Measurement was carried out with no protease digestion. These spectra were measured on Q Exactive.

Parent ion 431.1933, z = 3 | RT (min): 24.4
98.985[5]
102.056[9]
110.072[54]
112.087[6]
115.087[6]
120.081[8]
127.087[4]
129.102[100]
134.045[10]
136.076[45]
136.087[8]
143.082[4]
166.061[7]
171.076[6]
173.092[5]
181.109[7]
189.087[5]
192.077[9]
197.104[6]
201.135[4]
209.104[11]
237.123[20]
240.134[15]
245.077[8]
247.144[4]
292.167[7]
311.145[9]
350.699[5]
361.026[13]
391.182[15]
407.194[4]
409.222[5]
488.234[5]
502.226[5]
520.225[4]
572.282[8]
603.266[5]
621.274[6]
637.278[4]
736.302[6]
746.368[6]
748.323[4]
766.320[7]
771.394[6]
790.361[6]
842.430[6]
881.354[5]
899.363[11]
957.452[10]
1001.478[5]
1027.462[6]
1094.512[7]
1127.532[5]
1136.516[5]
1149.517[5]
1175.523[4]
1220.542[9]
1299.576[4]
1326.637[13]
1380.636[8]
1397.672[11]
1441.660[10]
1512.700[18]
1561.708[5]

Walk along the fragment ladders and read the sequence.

The precursor appears at m/z 431.1933 with charge 3+; its neutral mass is 1290.558 Da.

The y ions, taken from the C-terminus, build up from water plus a proton (19.018):
y1 134.045: +115.027 = D
y3 391.182: +257.137 = perhaps E + K, or R + T (order unknown)
y4 520.225: +129.043 = E
y5 621.274: +101.049 = T
y6 736.302: +115.028 = D
y7 899.363: +163.061 = Y
y8 1027.462: +128.099 = K
Remaining mass between the last y ion and MH+: 264.10 = perhaps T + Y (order unknown)

Partial sequence: {264.10}KYDTE{257.137}D.

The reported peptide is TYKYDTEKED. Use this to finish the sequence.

264.10 = TY (calculated 264.111)
257.137 = KE (calculated 257.138)
Calculated mass 1290.562 Da; observed 1290.558 Da.

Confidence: near certain, 99%
Marked peaks: 102.06: immonium E, 134.05: y(1), 136.08: immonium Y, 237.12: a(2), 245.08: y(2)-18, 311.15: y(5)^2, 391.18: y(3), 407.19: internal KYD, 488.23: internal TEKE, 520.23: y(4), 603.27: y(5)-18, 621.27: y(5), 736.30: y(6), 881.35: y(7)-18, 899.36: y(7), 1027.46: y(8)